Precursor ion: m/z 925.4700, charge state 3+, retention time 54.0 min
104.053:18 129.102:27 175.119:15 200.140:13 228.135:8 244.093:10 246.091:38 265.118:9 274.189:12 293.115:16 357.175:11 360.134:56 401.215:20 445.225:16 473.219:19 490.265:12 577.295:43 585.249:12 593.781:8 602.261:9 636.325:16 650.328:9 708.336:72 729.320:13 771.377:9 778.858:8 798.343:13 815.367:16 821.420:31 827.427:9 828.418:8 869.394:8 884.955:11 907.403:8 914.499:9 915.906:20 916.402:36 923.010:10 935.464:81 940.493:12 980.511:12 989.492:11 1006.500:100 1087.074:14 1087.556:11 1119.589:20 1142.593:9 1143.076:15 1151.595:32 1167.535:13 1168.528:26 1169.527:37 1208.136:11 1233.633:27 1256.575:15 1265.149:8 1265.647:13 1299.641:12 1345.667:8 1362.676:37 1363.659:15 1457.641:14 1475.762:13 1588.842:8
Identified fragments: 1006.50 -> y9, 935.46 -> y8, 708.34 -> y6, 360.13 -> b3, 577.30 -> y5, 246.09 -> b2, 1169.53 -> b10-NH3, 1362.68 -> y12, 1151.60 -> y20^2+, 821.42 -> y7, 1233.63 -> y11, 1119.59 -> y10, 473.22 -> b4, 104.05 -> immonium M, 815.37 -> b7, 445.23 -> a4, 1143.08 -> b20^2+, 175.12 -> y1, 1087.07 -> y19^2+, 1265.65 -> y22^2+ isotope, 200.14 -> internal NI-CO, 1475.76 -> y13, 798.34 -> b7-NH3, 1299.64 -> b11, 490.27 -> y4, 274.19 -> y2, 980.51 -> y17^2+, 357.18 -> internal NIE, 884.96 -> b15^2+, 1208.14 -> y21^2+, 923.01 -> y16^2+, 244.09 -> internal EN, 1142.59 -> y20-H2O^2+, 602.26 -> b5, 650.33 -> b11^2+, 771.38 -> b13^2+, 914.50 -> y16-NH3^2+, 228.14 -> internal NI, 1588.84 -> y14, 828.42 -> b14^2+, 1265.15 -> y22^2+, 593.78 -> b10^2+
Peptide call: MNNIENVDQKLIENLANLMSSEVR
Estimated probability: 99%
Mass error: +5.2 ppm
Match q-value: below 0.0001
Species: Methanococcus maripaludis
Order not fixed by the main ion series: M1-N2, N6-V7, Q9-K10, S21-E22

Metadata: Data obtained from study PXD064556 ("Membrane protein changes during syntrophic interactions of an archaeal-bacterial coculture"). Organisms in this study: Nitratidesulfovibrio vulgaris str. Hildenborough and Methanococcus maripaludis S2. Conditions of this sample: treatment: monoculture; material: whole cells; medium: CCMA medium, anaerobic, 37 °C; time: stationary phase. Digestion protease: trypsin. Fragmentation by HCD; spectra measured on Orbitrap Exploris 480.